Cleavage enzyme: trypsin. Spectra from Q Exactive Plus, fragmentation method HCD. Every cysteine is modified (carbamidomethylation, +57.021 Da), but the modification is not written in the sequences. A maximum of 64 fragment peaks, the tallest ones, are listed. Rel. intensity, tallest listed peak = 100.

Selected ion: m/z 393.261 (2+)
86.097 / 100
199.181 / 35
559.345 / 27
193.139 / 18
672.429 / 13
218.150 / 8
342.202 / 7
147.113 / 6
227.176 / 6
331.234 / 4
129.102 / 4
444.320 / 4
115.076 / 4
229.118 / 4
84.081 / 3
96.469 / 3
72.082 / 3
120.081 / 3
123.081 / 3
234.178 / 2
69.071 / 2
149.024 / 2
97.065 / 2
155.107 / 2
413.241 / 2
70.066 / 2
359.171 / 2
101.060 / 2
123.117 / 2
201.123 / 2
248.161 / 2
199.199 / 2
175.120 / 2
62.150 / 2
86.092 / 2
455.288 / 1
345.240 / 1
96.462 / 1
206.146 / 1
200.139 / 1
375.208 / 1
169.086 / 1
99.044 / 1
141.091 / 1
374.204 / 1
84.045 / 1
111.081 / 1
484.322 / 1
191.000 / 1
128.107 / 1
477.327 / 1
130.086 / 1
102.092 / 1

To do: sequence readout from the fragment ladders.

Precursor m/z 393.261 at 2+ works out to 784.507 Da neutral mass.

y series, read from the C-terminus, beginning at water plus a proton (19.018):
y1 147.113: +128.095 = K
y2 218.150: +71.037 = A
y3 331.234: +113.084 = L/I
y4 444.320: +113.086 = L/I
y5 559.345: +115.025 = D
y6 672.429: +113.084 = L/I
What is left from the last y ion to MH+: 113.09 = L/I

The b ions, taken from the N-terminus, build up from a proton (1.007):
b2 227.176: +226.169 = tentatively L/I + L/I
b3 342.202: +115.026 = D
b4 455.288: +113.086 = L/I
Going from the last b ion to the whole peptide (MH+ minus water): 312.22 = tentatively R + R

Assigned peptide IIDILAK, theoretical mass 784.506 Da. The ladders do not distinguish L from I.

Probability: 0.90
Ion assignments:
84.08,imm K-NH3
86.10,imm L/I
129.10,y1-H2O
130.09,y1-NH3
147.11,y1
199.18,a2
200.14,y2-H2O
201.12,y2-NH3
218.15,y2
227.18,b2
229.12,int(ID)
331.23,y3
342.20,b3
413.24,int(DILA)
444.32,y4
455.29,b4
559.35,y5
672.43,y6